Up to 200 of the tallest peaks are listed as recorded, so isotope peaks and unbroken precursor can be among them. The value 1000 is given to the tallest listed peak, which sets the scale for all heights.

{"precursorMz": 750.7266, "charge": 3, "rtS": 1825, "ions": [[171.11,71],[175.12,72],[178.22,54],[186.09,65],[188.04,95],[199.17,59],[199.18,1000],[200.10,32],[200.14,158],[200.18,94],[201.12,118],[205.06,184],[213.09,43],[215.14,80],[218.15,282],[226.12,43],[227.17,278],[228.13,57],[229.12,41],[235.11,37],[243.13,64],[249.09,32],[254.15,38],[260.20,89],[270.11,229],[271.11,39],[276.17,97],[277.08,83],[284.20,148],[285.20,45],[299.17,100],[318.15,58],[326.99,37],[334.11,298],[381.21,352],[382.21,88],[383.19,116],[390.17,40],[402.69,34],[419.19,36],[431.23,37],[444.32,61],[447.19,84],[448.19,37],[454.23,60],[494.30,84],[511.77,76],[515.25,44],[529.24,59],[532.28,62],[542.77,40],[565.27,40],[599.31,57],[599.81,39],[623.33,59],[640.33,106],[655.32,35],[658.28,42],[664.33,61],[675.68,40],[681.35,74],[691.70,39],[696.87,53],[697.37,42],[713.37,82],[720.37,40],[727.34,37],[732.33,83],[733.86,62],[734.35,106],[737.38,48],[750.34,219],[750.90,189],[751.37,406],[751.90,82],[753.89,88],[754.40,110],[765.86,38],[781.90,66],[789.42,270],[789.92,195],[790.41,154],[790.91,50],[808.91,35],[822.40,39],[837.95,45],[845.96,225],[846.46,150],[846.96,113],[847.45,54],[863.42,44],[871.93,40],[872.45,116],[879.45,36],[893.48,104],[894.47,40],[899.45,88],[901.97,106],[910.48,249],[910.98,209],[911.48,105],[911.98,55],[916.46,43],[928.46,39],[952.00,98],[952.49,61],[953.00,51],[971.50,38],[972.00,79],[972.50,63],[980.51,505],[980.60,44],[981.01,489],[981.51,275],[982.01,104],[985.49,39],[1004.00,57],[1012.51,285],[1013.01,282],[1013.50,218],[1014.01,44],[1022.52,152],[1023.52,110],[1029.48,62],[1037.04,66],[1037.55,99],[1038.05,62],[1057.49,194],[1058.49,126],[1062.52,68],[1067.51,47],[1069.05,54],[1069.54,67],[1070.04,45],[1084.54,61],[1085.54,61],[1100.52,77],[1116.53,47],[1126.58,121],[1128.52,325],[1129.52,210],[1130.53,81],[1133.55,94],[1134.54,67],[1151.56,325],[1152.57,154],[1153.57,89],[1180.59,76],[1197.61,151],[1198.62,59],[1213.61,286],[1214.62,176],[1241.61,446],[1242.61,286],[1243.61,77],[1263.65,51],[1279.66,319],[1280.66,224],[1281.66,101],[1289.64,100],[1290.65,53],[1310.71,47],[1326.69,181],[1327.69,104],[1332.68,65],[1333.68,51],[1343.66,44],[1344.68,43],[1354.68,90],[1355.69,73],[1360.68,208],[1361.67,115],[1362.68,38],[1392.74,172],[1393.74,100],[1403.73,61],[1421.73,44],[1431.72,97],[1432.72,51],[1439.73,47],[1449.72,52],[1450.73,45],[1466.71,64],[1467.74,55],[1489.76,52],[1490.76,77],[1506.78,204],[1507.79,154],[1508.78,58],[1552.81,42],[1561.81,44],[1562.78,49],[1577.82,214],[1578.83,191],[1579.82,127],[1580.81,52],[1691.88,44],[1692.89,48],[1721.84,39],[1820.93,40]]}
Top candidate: ILGM[Oxidation]ELANLKEERNEIYAK [high, 99%]
Molecular formula: C98H164N26O32S | Precursor error: -6.5 ppm | Share of listed intensity explained: 55% | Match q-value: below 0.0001 | Source protein: Chaperone protein ClpB (clpB, A5FED1) | Residues: 438-456 | Taxon: Flavobacterium johnsoniae
Peak identities:
| m/z | ion |
|---|---|
| 199.18 | a2+ |
| 980.51 | y17-CH4SO++ |
| 981.01 | y17-CH4SO++ iso1 |
| 381.21 | y3+ |
| 1151.56 | y9+ |
| 1279.66 | y10+ |
| 334.11 | GM[Oxidation]E internal |
| 1012.51 | y17++ |
| 218.15 | y2+ |
| 1013.01 | y17++ iso1 |
| 227.17 | b2+ |
| 981.51 | y17-CH4SO++ iso2 |
| 789.42 | y13++ |
| 910.48 | y15++ |
| 845.96 | y14++ |
| 1280.66 | y10+ iso1 |
| 1013.50 | y17++ iso2 |
| 1577.82 | y13+ |
| 910.98 | y15++ iso1 |
| 1506.78 | y12+ |
| 789.92 | y13++ iso1 |
| 1578.83 | y13+ iso1 |
| 205.06 | GM[Oxidation] internal |
| 1392.74 | y11+ |
| 200.14 | y2-H2O+ |
| 1507.79 | y12+ iso1 |
| 1152.57 | y9+ iso1 |
| 1022.52 | y8+ |
| 846.46 | y14++ iso1 |
| 284.20 | b3+ |
| 1579.82 | y13+ iso2 |
| 201.12 | y2-NH3+ |
| 846.96 | y14++ iso2 |
| 754.40 | y12++ iso1 |
| 1023.52 | y8+ iso1 |
| 640.33 | y10++ |
| 901.97 | y15-NH3++ |
| 911.48 | y15++ iso2 |
| 982.01 | y17-CH4SO++ iso3 |
| 893.48 | y7+ |
| 1281.66 | y10+ iso2 |
| 299.17 | LAN internal |
| 1393.74 | y11+ iso1 |
| 1037.55 | y18-CH4SO++ iso1 |
| 200.18 | a2+ iso1 |
| 1133.55 | y9-H2O+ |
| 1153.57 | y9+ iso2 |
| 753.89 | y12++ |
| 382.21 | y3+ iso1 |
| 447.19 | LGM[Oxidation]E internal |
| 494.30 | y4+ |
| 277.08 | M[Oxidation]E internal |
| 215.14 | EL-CO internal |
| 1490.76 | y12-NH3+ iso1 |
| 511.77 | y8++ |
| 171.11 | LG internal |
| 1069.54 | y18++ iso1 |
| 1134.54 | y9-NH3+ |
| 1037.04 | y18-CH4SO++ |
| 186.09 | AN internal |
| 243.13 | EL internal |
| 1038.05 | y18-CH4SO++ iso2 |
| 623.33 | y5+ |
| 318.15 | LGM[Oxidation] internal |
| 1508.78 | y12+ iso2 |
| 1004.00 | y17-NH3++ |
| 228.13 | NL internal |
| 911.98 | y15++ iso3 |
| 1069.05 | y18++ |
| 696.87 | y11++ |
| 1580.81 | y13+ iso3 |
| 1489.76 | y12-NH3+ |
| 737.38 | y6+ |
| 1692.89 | b15-CH4SO+ |
| 1070.04 | y18++ iso2 |
| 285.20 | b3+ iso1 |
| 1014.01 | y17++ iso3 |
| 697.37 | y11++ iso1 |
| 390.17 | M[Oxidation]EL internal |
| 448.19 | LGM[Oxidation]E internal iso1 |
| 235.11 | YA internal |
| 431.23 | b4+ |
| 249.09 | M[Oxidation]E-CO internal |

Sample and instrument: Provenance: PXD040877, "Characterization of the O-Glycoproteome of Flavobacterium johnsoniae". Material from Flavobacterium johnsoniae UW101 was analysed. Recorded for this sample: strain: UW101; material: soluble fraction; extract: SDS-PAGE gel bands, trypsin digest. Digestion was done with trypsin. Mass spectrometer used: Orbitrap Fusion Lumos.